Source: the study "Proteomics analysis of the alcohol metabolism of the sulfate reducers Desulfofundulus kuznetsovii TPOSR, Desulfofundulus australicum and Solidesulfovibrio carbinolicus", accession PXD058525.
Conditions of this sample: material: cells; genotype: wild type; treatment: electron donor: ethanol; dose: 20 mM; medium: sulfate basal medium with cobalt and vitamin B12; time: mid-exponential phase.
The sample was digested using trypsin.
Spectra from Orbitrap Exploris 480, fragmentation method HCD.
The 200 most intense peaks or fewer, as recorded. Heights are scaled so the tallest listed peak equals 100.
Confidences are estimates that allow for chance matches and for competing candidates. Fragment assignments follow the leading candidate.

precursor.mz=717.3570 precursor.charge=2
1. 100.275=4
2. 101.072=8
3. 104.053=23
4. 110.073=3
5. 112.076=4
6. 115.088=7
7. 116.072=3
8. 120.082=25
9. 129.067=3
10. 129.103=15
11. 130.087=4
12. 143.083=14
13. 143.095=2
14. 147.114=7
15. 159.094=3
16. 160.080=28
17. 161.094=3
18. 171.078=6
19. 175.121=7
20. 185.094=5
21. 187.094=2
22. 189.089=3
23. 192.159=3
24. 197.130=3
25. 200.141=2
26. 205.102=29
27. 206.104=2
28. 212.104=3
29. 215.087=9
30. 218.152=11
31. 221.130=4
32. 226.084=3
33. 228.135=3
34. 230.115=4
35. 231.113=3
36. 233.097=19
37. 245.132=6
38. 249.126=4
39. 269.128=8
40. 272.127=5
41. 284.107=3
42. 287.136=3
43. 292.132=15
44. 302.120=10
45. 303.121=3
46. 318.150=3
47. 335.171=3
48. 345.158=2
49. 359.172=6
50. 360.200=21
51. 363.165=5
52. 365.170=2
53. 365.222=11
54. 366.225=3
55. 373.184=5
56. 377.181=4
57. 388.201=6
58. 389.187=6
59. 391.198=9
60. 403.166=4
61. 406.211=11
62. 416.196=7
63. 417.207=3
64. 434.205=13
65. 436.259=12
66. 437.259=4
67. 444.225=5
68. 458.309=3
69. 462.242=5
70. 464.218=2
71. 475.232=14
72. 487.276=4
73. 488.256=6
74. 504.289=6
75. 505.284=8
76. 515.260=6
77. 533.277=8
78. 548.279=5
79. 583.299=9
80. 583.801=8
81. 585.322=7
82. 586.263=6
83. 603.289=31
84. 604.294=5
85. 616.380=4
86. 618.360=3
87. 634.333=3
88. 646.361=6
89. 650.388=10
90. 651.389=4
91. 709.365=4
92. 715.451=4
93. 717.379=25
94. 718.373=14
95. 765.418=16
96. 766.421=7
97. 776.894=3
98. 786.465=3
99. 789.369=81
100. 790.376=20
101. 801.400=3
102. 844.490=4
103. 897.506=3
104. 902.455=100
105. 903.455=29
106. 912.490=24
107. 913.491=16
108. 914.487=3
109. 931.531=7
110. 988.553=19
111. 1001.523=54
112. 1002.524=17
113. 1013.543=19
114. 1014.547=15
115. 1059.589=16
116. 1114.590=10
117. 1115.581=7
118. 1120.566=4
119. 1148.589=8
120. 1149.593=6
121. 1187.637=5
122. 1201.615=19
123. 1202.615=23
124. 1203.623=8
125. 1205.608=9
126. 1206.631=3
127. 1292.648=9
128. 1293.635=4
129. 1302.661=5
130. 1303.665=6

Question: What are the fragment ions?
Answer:
147.114 y(1) +K
218.152 y(2) +A
365.222 y(3) +F
436.259 y(4) +A
650.388 y(6) +TL
765.418 y(7) +D
912.490 y(8) +F
1013.543 y(9) +T
1114.590 y(10) +T
1201.615 y(11) +S
1302.661 y(12) +T
233.097 b(2) +MT
129.103 y(1)-18
130.087 y(1)-17
200.141 y(2)-18
215.087 b(2)-18
302.120 b(3)-18
403.166 b(4)-18
205.102 a(2)
292.132 a(3)
104.053 Imm-M
120.082 Imm-F
206.104 a(2) 13C
303.121 b(3)-18 13C
366.225 y(3) 13C
437.259 y(4) 13C
651.389 y(6) 13C
766.421 y(7) 13C
913.491 y(8) 13C
914.487 y(8) 13C2
1014.547 y(9) 13C
1202.615 y(11) 13C
1203.623 y(11) 13C2
1303.665 y(12) 13C

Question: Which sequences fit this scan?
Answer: MTSTTFDTLAFAK (99%)

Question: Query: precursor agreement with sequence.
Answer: The mass error is +6.0 ppm, as the calculated m/z is 717.3527.